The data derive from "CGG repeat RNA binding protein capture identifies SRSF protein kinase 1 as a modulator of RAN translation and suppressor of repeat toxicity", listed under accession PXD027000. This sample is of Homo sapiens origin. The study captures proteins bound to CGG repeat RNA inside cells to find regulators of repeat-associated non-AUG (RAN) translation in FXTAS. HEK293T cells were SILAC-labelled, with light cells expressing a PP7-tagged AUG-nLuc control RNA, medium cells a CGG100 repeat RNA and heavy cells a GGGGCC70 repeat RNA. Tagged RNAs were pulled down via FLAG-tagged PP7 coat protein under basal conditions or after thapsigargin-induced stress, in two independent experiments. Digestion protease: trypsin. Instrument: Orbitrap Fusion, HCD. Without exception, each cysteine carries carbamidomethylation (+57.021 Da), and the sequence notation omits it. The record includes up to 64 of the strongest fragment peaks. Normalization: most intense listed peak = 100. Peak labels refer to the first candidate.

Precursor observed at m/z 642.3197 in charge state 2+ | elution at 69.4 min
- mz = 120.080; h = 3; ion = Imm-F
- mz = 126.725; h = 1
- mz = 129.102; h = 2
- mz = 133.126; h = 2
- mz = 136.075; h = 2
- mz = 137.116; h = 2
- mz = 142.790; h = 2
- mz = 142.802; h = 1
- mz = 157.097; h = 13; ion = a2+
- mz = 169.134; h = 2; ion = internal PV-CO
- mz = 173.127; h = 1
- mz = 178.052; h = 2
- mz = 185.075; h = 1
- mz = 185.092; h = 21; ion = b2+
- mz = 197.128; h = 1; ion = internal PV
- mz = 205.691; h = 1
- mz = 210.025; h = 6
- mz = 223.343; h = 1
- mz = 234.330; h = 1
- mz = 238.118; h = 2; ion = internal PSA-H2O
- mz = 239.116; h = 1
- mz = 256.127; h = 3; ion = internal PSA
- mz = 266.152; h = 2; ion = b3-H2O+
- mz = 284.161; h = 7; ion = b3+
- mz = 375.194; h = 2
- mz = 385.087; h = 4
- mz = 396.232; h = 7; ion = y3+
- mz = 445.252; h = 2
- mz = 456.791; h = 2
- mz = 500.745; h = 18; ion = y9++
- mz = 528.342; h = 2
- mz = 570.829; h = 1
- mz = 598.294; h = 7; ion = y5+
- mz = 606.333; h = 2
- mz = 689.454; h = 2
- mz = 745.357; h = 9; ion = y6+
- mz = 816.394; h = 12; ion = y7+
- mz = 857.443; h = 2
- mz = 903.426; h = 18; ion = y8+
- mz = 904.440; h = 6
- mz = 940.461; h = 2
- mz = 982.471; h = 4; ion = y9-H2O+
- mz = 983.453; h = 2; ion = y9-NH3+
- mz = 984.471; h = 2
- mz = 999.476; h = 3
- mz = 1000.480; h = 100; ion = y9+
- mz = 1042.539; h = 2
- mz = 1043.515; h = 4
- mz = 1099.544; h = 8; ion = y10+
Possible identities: {"SPVPSAFSDQSR[Label:13C(6)]": "99%"}
Modifications: a heavy SILAC label on R12
Chemical formula: C48[13C]6H84N16O20
Theoretical neutral mass: 1282.6249 Da
Mass error: -0.0 ppm
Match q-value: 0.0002
Protein's organism: Homo sapiens
Order not fixed by the main ion series: S1-P2, S8-D9, Q10-R12